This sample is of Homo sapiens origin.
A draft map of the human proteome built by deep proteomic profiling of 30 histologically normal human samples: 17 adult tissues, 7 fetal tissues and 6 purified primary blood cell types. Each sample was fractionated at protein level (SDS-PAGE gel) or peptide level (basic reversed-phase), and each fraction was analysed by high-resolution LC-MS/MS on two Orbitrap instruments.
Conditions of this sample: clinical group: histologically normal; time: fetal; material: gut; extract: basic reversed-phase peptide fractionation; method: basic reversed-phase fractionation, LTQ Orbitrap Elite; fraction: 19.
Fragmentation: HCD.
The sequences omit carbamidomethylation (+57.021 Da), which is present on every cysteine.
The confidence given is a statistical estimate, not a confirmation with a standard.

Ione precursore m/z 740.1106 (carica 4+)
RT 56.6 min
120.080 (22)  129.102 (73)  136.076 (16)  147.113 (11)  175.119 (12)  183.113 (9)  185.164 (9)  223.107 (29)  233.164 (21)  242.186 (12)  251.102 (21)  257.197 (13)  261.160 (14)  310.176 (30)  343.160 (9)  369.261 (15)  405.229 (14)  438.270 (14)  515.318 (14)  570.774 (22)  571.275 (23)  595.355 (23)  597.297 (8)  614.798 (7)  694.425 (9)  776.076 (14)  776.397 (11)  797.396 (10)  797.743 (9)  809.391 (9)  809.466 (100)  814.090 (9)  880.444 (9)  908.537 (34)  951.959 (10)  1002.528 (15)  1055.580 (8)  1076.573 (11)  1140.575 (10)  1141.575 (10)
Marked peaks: immonium F at 120.08, immonium Y at 136.08, a2 at 185.16, y2 at 310.18, b3 at 369.26, b7^2+ at 405.23, y3 at 438.27, b5 at 595.36, b6 at 694.43
What it could be:
#1 LVRPEVDVM(+15.99)CTAFHDNEETFLKKY (prob. 0.90)
Modifications: oxidation on M9; Molecular formula: C131H201N33O41S2; Theoretical neutral mass: 2956.4099 Da; Precursor mass error: +1.1 ppm; Intensity explained: 21%; Bonds covered: 6 of 23; Species: Homo sapiens; Order not shown by the fragments: L1-R3, P4-E5, V8-L21, K23-Y24